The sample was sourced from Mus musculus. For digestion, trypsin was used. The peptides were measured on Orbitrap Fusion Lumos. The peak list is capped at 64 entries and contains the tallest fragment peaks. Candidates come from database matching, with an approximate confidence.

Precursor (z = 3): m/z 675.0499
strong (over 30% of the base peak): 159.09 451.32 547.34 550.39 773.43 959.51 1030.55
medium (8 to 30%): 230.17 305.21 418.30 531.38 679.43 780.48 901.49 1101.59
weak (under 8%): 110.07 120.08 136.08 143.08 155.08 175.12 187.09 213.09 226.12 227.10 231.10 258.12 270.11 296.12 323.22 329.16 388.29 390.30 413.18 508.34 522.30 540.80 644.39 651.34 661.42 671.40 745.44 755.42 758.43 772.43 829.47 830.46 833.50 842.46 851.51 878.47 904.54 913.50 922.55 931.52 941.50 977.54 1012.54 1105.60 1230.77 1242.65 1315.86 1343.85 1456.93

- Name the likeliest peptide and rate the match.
  [TMTpro]-LEPEWAAAATEVK[TMTpro] 0.99

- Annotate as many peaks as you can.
  143.08,AA internal
159.09,Imm-W
213.09,TE-H2O internal
227.10,EP internal
231.10,TE internal
258.12,WA internal
305.21,cleaved tag
329.16,WAA internal
390.30,a1
413.18,PEW internal
418.30,b1
451.32,y1
547.34,b2
550.39,y2
644.39,b3
661.42,y3-H2O
679.43,y3
745.44,a4
755.42,b4-H2O
773.43,b4
780.48,y4
833.50,y5-H2O
851.51,y5
904.54,y6-H2O
922.55,y6
931.52,a5
941.50,b5-H2O
959.51,b5
1012.54,b6-H2O
1030.55,b6
1101.59,b7

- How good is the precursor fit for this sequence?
  From the calculated m/z, 675.0500, an error of -0.2 ppm follows.

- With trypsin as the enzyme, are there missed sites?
  The peptide contains none.

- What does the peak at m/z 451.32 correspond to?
  At m/z 451.32: y1, corresponding to the last residue (K), charge 1+.

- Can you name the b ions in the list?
  b1, b2, b3, b4, b5, b6 and b7.